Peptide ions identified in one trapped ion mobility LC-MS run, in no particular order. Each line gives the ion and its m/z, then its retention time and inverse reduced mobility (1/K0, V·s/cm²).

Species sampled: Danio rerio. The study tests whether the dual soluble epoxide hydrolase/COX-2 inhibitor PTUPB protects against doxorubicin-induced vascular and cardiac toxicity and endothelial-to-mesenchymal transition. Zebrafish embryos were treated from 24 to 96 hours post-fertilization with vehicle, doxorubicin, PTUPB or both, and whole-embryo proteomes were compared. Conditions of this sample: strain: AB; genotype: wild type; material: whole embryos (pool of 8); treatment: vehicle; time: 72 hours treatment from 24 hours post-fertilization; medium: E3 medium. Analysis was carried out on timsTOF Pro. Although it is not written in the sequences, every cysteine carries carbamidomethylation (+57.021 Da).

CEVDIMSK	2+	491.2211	53.1	0.824
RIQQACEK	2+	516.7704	2.0	0.831
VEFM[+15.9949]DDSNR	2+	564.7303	22.7	0.834
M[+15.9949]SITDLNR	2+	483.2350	52.0	0.782
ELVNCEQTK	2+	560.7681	21.3	0.844
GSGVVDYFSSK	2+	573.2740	62.3	0.839
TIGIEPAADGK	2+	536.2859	53.4	0.823
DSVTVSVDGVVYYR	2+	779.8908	62.3	0.995
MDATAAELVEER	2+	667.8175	57.9	0.933
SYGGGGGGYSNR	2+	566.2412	18.5	0.831
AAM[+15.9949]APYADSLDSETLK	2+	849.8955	55.2	1.063
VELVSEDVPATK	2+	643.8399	54.6	0.914
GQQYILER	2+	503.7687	55.9	0.827
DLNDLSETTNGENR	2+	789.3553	49.5	0.972
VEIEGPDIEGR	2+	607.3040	54.4	0.866
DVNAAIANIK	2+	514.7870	53.9	0.837
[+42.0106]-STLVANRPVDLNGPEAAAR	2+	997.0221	61.0	1.167
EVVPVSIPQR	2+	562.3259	61.3	0.837
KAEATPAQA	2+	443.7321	16.7	0.740